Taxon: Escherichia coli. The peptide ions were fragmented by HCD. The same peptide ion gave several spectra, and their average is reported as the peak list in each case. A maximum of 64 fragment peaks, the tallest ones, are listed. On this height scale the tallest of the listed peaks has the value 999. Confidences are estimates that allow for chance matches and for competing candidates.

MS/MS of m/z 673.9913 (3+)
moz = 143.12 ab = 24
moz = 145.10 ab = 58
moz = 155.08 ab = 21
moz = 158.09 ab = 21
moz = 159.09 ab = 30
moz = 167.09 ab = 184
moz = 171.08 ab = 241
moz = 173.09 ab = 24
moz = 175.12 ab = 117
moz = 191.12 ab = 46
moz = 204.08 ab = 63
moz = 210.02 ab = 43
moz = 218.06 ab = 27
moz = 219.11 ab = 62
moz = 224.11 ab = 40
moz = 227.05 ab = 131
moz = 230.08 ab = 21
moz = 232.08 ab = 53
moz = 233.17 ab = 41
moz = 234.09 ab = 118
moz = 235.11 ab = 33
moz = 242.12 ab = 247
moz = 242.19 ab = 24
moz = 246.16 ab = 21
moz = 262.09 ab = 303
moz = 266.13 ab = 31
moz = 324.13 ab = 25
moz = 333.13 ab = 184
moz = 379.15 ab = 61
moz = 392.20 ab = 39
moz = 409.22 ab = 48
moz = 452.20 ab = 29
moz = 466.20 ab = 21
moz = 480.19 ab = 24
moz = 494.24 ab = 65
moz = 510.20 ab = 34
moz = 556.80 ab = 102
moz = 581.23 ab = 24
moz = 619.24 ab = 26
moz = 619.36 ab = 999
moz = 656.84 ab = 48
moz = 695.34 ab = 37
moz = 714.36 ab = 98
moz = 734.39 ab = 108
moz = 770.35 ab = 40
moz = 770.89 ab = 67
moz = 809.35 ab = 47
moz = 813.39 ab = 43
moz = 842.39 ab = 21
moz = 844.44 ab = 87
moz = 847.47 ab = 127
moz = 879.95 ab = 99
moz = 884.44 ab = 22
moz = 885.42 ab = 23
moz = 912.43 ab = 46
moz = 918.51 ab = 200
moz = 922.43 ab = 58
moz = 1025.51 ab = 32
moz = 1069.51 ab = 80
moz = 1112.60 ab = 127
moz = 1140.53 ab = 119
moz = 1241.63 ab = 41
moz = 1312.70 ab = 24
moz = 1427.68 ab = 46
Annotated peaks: y5 (619.36); b2 (262.09); y8 (918.51); b3 (333.13); y7 (847.47); y9 (1112.60); a2 (234.09); y1 (175.12); y6 (734.39); y9 2+ (556.80); y15 2+ (879.95); y12 2+ (714.36); y14 2+ (844.44); y13 2+ (770.89); int H(cam)ALD (494.24); int AF (219.11); y3 (409.22); y11 2+ (656.84); int AF-CO (191.12); y12 (1427.68); y10 (1241.63); y3-NH3 (392.20); int DAEH(cam) (510.20); int YA (235.11); int H(cam)A (266.13); a4 (452.20); int EH(cam) (324.13); b4 (480.19); y1-NH3 (158.09); y2 (246.16); int AEH(cam)A (466.20)
Proposed peptide: T(cam)CAFIDAEH(cam)ALDPIYAR
Assignment confidence: 0.99
Chemical formula: C89H134N24O28S; Bonds covered: 14 of 16; From protein: Protein RecA (recA, P0A7G6); Species: Escherichia coli; Order taken from the database: T1-C2, P13-I14